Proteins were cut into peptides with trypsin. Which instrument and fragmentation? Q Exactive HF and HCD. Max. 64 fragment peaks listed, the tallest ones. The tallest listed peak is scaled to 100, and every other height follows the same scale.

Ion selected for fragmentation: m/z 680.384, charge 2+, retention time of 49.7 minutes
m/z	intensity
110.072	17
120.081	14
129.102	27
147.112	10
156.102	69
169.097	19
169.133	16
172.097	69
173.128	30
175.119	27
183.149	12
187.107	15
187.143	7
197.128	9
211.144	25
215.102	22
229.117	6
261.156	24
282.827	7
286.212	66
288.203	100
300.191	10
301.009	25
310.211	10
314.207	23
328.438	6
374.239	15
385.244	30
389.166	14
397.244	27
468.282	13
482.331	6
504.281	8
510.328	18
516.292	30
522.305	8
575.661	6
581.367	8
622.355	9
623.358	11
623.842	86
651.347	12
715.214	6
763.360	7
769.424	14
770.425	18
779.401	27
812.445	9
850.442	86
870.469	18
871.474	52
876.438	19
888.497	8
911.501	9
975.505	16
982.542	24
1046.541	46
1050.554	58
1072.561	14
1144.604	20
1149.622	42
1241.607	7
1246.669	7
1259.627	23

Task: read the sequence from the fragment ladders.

Charge 2+ and m/z 680.384 put the neutral mass of the precursor at 1358.753 Da.

y ions, from the C-terminus, starting at water plus a proton (19.018):
y1 175.119: +156.101 = R
y2 288.203: +113.084 = L/I
y4 504.281: +216.078 = a gap that could be C + L/I, or D + T, or E + S
y5 651.347: +147.066 = F
y6 779.401: +128.054 = Q
y7 850.442: +71.041 = A
y? 1050.554: +200.112 = a gap that could be L/I + S, or T + V
y? 1149.622: +99.068 = V
y? 1246.669: +97.047 = P
Delta mass, final y ion to intact peptide (MH+): 113.09 = L/I

The b series is read from the N-terminus and starts from a proton (1.007):
b2 211.144: +210.137 = a gap that could be L/I + P
b3 310.211: +99.067 = V
b? 510.328: +200.117 = a gap that could be L/I + S, or T + V
b? 581.367: +71.039 = A
b? 1072.561: +491.194 = an open gap
From: last b ion; to: whole peptide (MH+ - H2O); difference: 269.19 = a gap that could be L/I + R

Result: LPV<200.117>AQF<216.078>LR, incomplete where a mass is shown. L is written for L/I.

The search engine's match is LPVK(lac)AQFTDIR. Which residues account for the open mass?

The gap of 200.117 is K(lac), calculated 200.116.
The gap of 216.078 is TD, calculated 216.075.
Calculated mass 1358.756 Da; observed 1358.753 Da.

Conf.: 90%
Peaks accounted for: 175.119 = y1 +R | 288.203 = y2 +I | 504.281 = y4 +TD | 651.347 = y5 +F | 779.401 = y6 +Q | 850.442 = y7 +A | 1050.554 = y8 +K(lac) | 1149.622 = y9 +V | 1246.669 = y10 +P | 623.842 = y10 2+ | 211.144 = b2 +LP | 310.211 = b3 +V | 510.328 = b4 +K(lac) | 581.367 = b5 +A | 1072.561 = b9 | 183.149 = a2 | 482.331 = a4 | 397.244 = int PVK(lac) | 468.282 = int PVK(lac)A | 120.081 = Imm-F